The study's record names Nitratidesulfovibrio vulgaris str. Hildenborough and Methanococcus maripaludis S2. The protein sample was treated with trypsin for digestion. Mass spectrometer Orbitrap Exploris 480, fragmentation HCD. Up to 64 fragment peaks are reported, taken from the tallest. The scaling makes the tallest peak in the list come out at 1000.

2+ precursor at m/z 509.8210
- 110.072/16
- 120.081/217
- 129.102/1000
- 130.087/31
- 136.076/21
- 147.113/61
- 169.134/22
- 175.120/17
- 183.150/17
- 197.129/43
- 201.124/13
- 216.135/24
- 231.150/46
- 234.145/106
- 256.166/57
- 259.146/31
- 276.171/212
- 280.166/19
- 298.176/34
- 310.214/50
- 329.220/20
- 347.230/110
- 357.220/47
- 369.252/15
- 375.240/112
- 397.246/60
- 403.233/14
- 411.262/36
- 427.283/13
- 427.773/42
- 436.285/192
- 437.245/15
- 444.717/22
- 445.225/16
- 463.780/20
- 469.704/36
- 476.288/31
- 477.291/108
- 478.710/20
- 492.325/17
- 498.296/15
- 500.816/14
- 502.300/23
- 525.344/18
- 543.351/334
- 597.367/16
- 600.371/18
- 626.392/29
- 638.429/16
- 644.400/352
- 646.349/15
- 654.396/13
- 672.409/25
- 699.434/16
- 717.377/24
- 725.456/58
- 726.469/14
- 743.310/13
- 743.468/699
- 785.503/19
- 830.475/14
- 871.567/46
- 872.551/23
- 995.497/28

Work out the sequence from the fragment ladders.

Precursor neutral mass is 1017.627 Da (m/z 509.8210, charge state 2+).

y series from the C-terminal end, starting value H2O + H+ (19.018):
y1 147.113: +128.095 = K
y2 234.145: +87.032 = S
y3 347.230: +113.085 = L/I
y5 543.351: +196.121 = a gap (could be P + V, in either order)
y6 644.400: +101.049 = T
y7 743.468: +99.068 = V
y8 871.567: +128.099 = K
What is left from the last y ion to MH+: 147.07 = F

From a start of one proton (1.007), the b ions read from the N-terminal end:
b2 276.171: +275.164 = a gap (could be F + K, in either order)
b3 375.240: +99.069 = V
b4 476.288: +101.048 = T
b6 672.409: +196.121 = a gap (could be P + V, in either order)
(MH+ - H2O) less the final b ion: 328.22 = residues not identified by this step

These steps get as far as FKVT<196.121>LSK, leaving the gaps open. L is written for L/I.

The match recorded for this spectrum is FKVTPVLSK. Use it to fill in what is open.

196.121: PV, 196.121 by calculation
Its calculated mass is 1017.622 Da, and the precursor gives 1017.627.

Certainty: confident
Peaks accounted for: 129.102 is y1-H2O; 743.468 is y7; 644.400 is y6; 543.351 is y5; 120.081 is F immonium; 276.171 is b2; 436.285 is y8++; 375.240 is b3; 347.230 is y3; 234.145 is y2; 147.113 is y1; 397.246 is internal-VTPV; 725.456 is y7-H2O; 310.214 is internal-PVL; 871.567 is y8; 197.129 is internal-PV; 427.773 is y8-NH3++; 411.262 is internal-TPVL; 298.176 is internal-VTP; 130.087 is y1-NH3; 476.288 is b4; 259.146 is b2-NH3; 626.392 is y6-H2O; 672.409 is b6; 216.135 is y2-H2O; 169.134 is internal-PV-CO; 329.220 is y3-H2O; 280.166 is internal-VTP-H2O; 525.344 is y5-H2O; 500.816 is precursor-H2O++; 654.396 is b6-H2O; 201.124 is internal-VT; 427.283 is y8-H2O++